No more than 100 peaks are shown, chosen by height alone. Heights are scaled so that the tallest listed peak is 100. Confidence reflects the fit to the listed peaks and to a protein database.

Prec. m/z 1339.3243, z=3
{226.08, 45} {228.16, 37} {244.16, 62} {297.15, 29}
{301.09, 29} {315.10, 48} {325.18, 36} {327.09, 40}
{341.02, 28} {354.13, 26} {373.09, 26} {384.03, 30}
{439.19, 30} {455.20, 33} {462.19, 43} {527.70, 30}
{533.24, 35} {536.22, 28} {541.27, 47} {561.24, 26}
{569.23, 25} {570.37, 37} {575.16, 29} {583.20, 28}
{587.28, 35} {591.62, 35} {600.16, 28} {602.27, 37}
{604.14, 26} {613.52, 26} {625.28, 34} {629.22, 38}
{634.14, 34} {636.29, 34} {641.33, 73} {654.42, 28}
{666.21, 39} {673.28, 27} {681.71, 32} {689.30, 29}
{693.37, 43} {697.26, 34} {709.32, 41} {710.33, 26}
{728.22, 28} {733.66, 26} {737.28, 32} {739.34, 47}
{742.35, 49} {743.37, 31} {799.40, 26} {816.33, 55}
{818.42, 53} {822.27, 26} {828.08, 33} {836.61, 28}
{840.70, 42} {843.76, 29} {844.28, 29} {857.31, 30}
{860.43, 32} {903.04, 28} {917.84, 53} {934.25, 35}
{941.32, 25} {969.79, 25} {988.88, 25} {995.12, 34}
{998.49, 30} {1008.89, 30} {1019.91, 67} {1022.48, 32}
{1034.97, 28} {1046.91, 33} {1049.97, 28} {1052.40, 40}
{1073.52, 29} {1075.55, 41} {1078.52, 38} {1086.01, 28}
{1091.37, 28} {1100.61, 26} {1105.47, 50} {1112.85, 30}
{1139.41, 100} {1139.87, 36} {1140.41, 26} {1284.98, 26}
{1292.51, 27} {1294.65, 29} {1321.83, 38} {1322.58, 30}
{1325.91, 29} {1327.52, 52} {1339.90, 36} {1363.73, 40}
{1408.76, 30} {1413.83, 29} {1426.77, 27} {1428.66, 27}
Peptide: INNSGTPLAGVMHSVGVLSDGVLENQTWSSFEQVM(+15.99)APK, 0.90
Mods: oxidation on M35
Formula: C174H275N47O58S2
Monoisotopic mass: 4014.9456 Da
Mass error: +1.4 ppm
Source protein: Beta-ketoacyl synthase (Tery_3819, Q10Y11)
Residues: 2253-2290
Protein's organism: Trichodesmium erythraeum
Precursor neutral mass: 4014.951 Da
Assigned peaks: y2-H2O = 226.08; b2 = 228.16; y2 = 244.16; y3-H2O = 297.15; y3 = 315.10; y4 = 462.19; y5 = 561.24; b6-H2O = 569.23; b6 = 587.28; y6 = 689.30; y7 = 818.42; b19^2 = 917.84; y9 = 1052.40; y19^2 = 1091.37; y10 = 1139.41; b13 = 1292.51; y12 = 1426.77

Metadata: Biological source: Trichodesmium erythraeum IMS101. Sample conditions: strain: IMS101. The enzyme used for digestion was trypsin. The spectra were recorded on Orbitrap Fusion. Fragment tolerance: 0.5 m/z.